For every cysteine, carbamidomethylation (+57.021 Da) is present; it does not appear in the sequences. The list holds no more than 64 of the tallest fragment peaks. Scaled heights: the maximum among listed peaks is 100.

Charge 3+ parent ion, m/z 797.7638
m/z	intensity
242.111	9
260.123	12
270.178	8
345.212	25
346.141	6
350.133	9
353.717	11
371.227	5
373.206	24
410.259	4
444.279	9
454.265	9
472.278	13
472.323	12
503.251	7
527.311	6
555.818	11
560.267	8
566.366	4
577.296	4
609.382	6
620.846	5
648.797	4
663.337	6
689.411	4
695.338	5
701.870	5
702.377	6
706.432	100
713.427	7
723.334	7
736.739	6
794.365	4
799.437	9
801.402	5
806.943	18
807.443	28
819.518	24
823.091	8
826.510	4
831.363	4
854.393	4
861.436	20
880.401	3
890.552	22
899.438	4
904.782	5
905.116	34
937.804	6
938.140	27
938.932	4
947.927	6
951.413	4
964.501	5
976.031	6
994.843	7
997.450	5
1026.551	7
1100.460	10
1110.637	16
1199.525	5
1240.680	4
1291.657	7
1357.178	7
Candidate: GDGVTHIVPIYEGYALPHAILR (confidence 0.90)
Mods: none; Cleavages seen: 9 of 21; Source protein: Beta-actin-like protein 2 (ACTBL2, Q562R1); Residues: 157-178; Protein's organism: Homo sapiens; Precursor neutral mass: 2390.270 Da; Termini: one end was not made by the enzyme
Explained peaks: 345.212: y6-NH3++, 350.133: internal YEG, 353.717: y6++, 410.259: y7++, 472.323: y4, 503.251: internal PIYE, 527.311: y9++, 555.818: y10++, 560.267: internal PIYEG, 609.382: y5, 689.411: y6-NH3, 701.870: y12++, 702.377: y12++ 13C, 706.432: y6, 723.334: internal PIYEGY, 806.943: y14++, 807.443: y14++ 13C, 819.518: y7, 890.552: y8, 1110.637: y10

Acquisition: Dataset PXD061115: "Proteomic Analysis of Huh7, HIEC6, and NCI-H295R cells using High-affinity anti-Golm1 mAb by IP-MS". The sample material stems from Homo sapiens. Cleavage enzyme: trypsin. Acquisition instrument: Bruker Daltonics timsTOF series.